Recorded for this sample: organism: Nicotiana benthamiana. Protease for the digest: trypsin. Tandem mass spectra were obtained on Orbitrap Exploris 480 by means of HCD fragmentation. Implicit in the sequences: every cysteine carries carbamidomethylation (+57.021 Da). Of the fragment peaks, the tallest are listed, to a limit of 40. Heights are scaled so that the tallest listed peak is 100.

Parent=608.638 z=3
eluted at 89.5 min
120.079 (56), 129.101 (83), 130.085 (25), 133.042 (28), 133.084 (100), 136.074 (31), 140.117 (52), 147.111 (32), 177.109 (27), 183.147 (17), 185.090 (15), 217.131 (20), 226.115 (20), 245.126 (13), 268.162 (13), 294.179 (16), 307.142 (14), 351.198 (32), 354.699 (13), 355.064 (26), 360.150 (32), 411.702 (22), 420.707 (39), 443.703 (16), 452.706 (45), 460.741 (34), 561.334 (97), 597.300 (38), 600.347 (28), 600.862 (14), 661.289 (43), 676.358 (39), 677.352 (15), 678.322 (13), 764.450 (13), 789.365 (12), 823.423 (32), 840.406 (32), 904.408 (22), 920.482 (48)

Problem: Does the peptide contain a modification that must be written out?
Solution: Yes; oxidation on M1.

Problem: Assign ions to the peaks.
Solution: y1+ +K (147.111), y2+ +F (294.179), y3+ +G (351.198), y5+ +PL (561.334), y6+ +D (676.358), y7+ +F (823.423), y8+ +P (920.482), y8++ (460.741), b5+ (661.289), b7+ +KD (904.408), b7++ (452.706), y1-H2O+ (129.101), y1-NH3+ (130.085), b7-CH4SO+ (840.406), b7-H2O++ (443.703), int(PF-CO) (217.131), int(PF) (245.126), int(PLG) (268.162), int(DPF) (360.150), imm F (120.079)

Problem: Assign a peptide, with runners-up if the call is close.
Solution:
  M[+15.9949]RELDKDPFDPLGFK, near certain

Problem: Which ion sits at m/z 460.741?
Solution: m/z 460.741 is due to y8++, that is, the last 8 residues (PFDPLGFK), charge 2+.

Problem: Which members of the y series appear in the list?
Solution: y1, y2, y3, y5, y6, y7 and y8.

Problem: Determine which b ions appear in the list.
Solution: b5 and b7.